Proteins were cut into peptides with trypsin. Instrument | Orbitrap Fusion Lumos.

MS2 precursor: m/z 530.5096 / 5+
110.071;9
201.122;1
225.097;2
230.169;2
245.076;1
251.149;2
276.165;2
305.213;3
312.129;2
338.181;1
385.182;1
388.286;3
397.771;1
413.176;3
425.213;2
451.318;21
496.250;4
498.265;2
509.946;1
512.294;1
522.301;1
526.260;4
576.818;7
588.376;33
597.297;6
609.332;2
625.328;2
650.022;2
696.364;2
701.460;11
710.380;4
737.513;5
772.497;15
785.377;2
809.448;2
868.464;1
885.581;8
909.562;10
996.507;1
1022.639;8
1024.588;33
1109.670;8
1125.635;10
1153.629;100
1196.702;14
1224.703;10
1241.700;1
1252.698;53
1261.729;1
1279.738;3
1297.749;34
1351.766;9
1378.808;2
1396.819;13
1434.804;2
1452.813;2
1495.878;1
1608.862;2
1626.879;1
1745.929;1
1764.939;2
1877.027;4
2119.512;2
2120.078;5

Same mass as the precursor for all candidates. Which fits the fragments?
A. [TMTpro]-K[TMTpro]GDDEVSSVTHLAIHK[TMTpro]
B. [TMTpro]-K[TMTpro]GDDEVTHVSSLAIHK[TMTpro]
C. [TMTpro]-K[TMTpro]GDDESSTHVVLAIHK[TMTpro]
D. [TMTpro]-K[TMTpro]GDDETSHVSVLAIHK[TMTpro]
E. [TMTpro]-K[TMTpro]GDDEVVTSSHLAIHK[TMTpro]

Candidate E. b and y ions that find a matching peak: 17 for A, 15 for B, 13 for C, 13 for D and 22 for E.

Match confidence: confident, 99%
Fragment matches: 110.071 = imm H | 201.122 = VT internal | 225.097 = SH internal | 245.076 = DE internal | 251.149 = HL internal | 305.213 = intact tag | 312.129 = SSH internal | 338.181 = SHL internal | 397.771 = b2++ | 413.176 = TSSH internal | 425.213 = SSHL internal | 451.318 = y1 | 588.376 = y2 | 650.022 = b13+++ | 701.460 = y3 | 737.513 = b1 | 772.497 = y4 | 885.581 = y5 | 909.562 = b3 | 1022.639 = y6 | 1024.588 = b4 | 1109.670 = y7 | 1125.635 = a5 | 1153.629 = b5 | 1196.702 = y8 | 1224.703 = a6 | 1252.698 = b6 | 1279.738 = y9-H2O | 1297.749 = y9 | 1351.766 = b7 | 1378.808 = y10-H2O | 1396.819 = y10 | 1434.804 = b8-H2O | 1452.813 = b8 | 1495.878 = y11 | 1608.862 = b10-H2O | 1626.879 = b10 | 1745.929 = b11-H2O | 1877.027 = b12